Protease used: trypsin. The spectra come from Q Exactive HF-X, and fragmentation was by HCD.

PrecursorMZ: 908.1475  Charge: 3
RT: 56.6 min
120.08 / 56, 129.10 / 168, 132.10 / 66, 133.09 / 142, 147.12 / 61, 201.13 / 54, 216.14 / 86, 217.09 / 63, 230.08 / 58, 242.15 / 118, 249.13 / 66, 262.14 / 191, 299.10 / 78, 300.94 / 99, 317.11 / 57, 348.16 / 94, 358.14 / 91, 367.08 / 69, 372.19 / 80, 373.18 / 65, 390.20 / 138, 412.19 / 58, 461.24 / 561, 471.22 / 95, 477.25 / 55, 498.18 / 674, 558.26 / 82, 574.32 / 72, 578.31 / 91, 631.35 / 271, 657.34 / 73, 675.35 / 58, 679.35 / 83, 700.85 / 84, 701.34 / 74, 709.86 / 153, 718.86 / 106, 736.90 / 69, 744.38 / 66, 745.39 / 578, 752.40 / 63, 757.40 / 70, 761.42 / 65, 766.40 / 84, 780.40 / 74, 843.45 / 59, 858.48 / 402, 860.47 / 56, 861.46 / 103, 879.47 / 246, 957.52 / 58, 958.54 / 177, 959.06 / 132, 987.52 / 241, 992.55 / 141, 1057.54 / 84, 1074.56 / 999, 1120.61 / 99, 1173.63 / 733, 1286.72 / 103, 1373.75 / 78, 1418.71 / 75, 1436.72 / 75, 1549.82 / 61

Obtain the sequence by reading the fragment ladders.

Precursor record: m/z 908.1475 | charge 3+ | neutral mass 2721.421 Da.

The y series goes from the C-terminus, and its starting value is water plus a proton (19.018):
y1 147.12: +128.10 = K
y2 262.14: +115.02 = D
y3 390.20: +128.06 = Q
y4 461.24: +71.04 = A
y5 574.32: +113.08 = L/I
y6 631.35: +57.03 = G
y7 745.39: +114.04 = N
y8 858.48: +113.09 = L/I
y9 987.52: +129.04 = E
y10 1074.56: +87.04 = S
y11 1173.63: +99.07 = V
y12 1286.72: +113.09 = L/I
y13 1373.75: +87.03 = S
From the last y ion to the whole peptide (MH+): 1348.68 = an unread stretch

In the b series, reading runs from the N-terminus and begins at a proton (1.007):
b2 216.14: +215.13 = tentatively K + S, order unknown
b4 477.25: +261.11 = tentatively F + N, order unknown
b6 679.35: +202.10 = tentatively T + T
b7 780.40: +101.05 = T
b8 879.47: +99.07 = V
b9 992.55: +113.08 = L/I
b10 1120.61: +128.06 = Q
b 1436.72: +316.11 = an unread stretch
b 1549.82: +113.10 = L/I

From b 1120.61, y 1373.75 and the neutral mass: 229.08 = tentatively D + N, order unknown

That gives (215.13 Da)(261.11 Da)(202.10 Da)TVLQ(229.08 Da)SLVSELNGLAQDK; these steps do not settle the rest. Mass does not tell L from I, so L stands for either.

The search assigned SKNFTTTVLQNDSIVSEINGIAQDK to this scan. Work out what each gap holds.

SK accounts for the 215.13 gap (calc. 215.127).
NF accounts for the 261.11 gap (calc. 261.111).
TT accounts for the 202.10 gap (calc. 202.095).
ND accounts for the 229.08 gap (calc. 229.070).
Peptide mass: 2721.382 Da (calculated).

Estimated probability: 99%
Explained peaks:
m/z 120.08: F immonium
m/z 129.10: y1-H2O
m/z 147.12: y1
m/z 201.13: internal TV
m/z 216.14: b2
m/z 217.09: internal SE
m/z 230.08: internal ND
m/z 242.15: internal LQ
m/z 249.13: internal FT
m/z 262.14: y2
m/z 299.10: internal NDS-H2O
m/z 317.11: internal NDS
m/z 358.14: internal QND
m/z 372.19: y3-H2O
m/z 373.18: y3-NH3
m/z 390.20: y3
m/z 461.24: y4
m/z 471.22: internal LQND
m/z 477.25: b4
m/z 574.32: y5
m/z 578.31: y11-H2O^2
m/z 631.35: y6
m/z 675.35: b12^2
m/z 679.35: b6
m/z 709.86: b13-H2O^2
m/z 718.86: b13^2
m/z 745.39: y7
m/z 752.40: a7
m/z 766.40: b14-H2O^2
m/z 780.40: b7
m/z 858.48: y8
m/z 861.46: b8-H2O
m/z 879.47: b8
m/z 987.52: y9
m/z 992.55: b9
m/z 1057.54: y10-NH3
m/z 1074.56: y10
m/z 1120.61: b10
m/z 1173.63: y11
m/z 1286.72: y12
m/z 1373.75: y13
m/z 1418.71: b13-H2O
m/z 1436.72: b13
m/z 1549.82: b14